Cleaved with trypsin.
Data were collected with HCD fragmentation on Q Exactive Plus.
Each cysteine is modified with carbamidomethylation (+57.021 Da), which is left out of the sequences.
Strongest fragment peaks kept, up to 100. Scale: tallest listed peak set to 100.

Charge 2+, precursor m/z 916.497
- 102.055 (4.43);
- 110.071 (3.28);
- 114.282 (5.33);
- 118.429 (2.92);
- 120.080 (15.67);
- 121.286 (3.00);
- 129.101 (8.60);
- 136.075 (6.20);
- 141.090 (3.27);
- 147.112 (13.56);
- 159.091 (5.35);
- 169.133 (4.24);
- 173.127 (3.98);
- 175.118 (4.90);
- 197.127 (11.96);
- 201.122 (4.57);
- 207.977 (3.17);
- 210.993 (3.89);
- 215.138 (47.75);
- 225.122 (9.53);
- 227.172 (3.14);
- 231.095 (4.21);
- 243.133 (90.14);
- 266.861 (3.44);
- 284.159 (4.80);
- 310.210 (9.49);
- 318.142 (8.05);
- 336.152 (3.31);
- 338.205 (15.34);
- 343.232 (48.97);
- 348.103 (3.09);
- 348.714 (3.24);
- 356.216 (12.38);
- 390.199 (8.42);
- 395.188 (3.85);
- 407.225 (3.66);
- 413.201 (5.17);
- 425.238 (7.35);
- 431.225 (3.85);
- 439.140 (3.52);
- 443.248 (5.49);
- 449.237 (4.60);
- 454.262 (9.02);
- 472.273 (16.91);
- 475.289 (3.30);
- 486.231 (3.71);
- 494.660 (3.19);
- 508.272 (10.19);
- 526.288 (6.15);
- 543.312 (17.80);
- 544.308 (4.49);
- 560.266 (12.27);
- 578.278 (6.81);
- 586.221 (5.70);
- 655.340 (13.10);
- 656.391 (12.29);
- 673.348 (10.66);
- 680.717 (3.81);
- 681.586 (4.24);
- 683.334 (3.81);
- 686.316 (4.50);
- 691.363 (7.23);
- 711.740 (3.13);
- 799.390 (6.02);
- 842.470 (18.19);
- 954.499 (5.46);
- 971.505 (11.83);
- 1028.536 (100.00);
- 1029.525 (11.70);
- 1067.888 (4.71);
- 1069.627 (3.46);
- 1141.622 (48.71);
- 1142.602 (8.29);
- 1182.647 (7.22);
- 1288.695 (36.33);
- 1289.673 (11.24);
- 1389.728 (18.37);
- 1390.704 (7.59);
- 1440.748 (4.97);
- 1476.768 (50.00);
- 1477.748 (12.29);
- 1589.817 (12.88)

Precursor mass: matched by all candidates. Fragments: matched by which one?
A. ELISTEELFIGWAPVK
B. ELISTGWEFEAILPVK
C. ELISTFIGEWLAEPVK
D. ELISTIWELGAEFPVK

C = ELISTFIGEWLAEPVK. Matched fragment ions of the b and y series: 10 for A, 9 for B, 17 for C and 10 for D.

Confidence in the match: very strong
Annotated peaks: y9 (1028.54), b2 (243.13), y13 (1476.77), y3 (343.23), y10 (1141.62), a2 (215.14), y11 (1288.70), y12 (1389.73), y7 (842.47), y5 (543.31), y4 (472.27), F immonium (120.08), b3-18 (338.21), y1 (147.11), b3 (356.22), y6 (656.39), internal PV (197.13), y8 (971.51), b11 (1289.67), b6-18 (673.35), b2-18 (225.12), y4-18 (454.26), y1-18 (129.10), internal STF-18 (318.14), b4-18 (425.24), b6 (691.36), b5-18 (526.29), b4 (443.25), y8-17 (954.50), W immonium (159.09), internal ISTF (449.24), internal IS (201.12), a1 (102.06), internal PV-28 (169.13), internal IS-28 (173.13), internal IGEW (486.23), internal STF (336.15), internal LI (227.17)